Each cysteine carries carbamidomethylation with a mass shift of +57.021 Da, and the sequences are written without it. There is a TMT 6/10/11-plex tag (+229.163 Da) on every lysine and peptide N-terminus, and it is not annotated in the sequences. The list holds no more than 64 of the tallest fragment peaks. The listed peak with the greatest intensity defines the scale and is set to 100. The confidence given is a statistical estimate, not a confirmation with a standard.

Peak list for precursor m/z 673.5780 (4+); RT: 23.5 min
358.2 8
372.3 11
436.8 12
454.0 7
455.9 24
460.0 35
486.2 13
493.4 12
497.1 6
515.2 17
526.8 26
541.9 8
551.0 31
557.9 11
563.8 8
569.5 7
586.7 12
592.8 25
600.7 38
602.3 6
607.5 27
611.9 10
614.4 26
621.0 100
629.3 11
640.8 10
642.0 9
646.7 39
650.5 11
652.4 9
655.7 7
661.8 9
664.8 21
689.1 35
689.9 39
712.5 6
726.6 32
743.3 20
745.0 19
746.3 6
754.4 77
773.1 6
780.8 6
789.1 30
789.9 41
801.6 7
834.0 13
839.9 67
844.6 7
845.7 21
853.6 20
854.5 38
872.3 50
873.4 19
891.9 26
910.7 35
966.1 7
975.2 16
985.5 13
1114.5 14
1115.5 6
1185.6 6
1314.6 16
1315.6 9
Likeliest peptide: QQQEELEAEHGTGDRPAAPQDR (confident, 99%)
Error: -0.7 ppm | Bond coverage: 18 of 21 | Residues the ladder does not order: P16-A18, P19-Q20
Fragment assignments:
358.2 8 b1
372.3 11 ?
436.8 12 ?
454.0 7 ?
455.9 24 y8(2+)
460.0 35 y13(3+)
486.2 13 b2
493.4 12 b6(2+)
497.1 6 ?
515.2 17 y4
526.8 26 y15(3+)
541.9 8 y10(2+)
551.0 31 ?
557.9 11 ?
563.8 8 ?
569.5 7 ?
586.7 12 ?
592.8 25 y11(2+)
600.7 38 ?
602.3 6 ?
607.5 27 y17(3+)
611.9 10 y12-18(2+)
614.4 26 b3
621.0 100 y12(2+)
629.3 11 ?
640.8 10 ?
642.0 9 ?
646.7 39 b15(3+)
650.5 11 y18(3+)
652.4 9 ?
655.7 7 ?
661.8 9 ?
664.8 21 ?
689.1 35 y13(2+)
689.9 39 ?
712.5 6 ?
726.6 32 b10(2+) or b18(3+)
743.3 20 b4
745.0 19 y14-18(2+)
746.3 6 ?
754.4 77 y7
773.1 6 ?
780.8 6 ?
789.1 30 y15(2+)
789.9 41 ?
801.6 7 b20(3+)
834.0 13 b13(2+)
839.9 67 b21(3+)
844.6 7 ?
845.7 21 ?
853.6 20 ?
854.5 38 ?
872.3 50 b5
873.4 19 b5 M+1
891.9 26 b14(2+)
910.7 35 y17(2+) or y8
966.1 7 y18-18(2+)
975.2 16 y18(2+)
985.5 13 b6
1114.5 14 b7
1115.5 6 b7 M+1
1185.6 6 b8
1314.6 16 b9
1315.6 9 b9 M+1

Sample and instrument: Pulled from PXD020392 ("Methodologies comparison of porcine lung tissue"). Sample species: Sus scrofa domesticus. The sample: material: lung tissue; tmt mix: control and hydrogen sulfide inhalation lung samples; fraction: fraction 4. The sample was digested using trypsin. Setup: Orbitrap Fusion Lumos, CID. Low-resolution MS/MS; allow 0.5 m/z on fragment masses.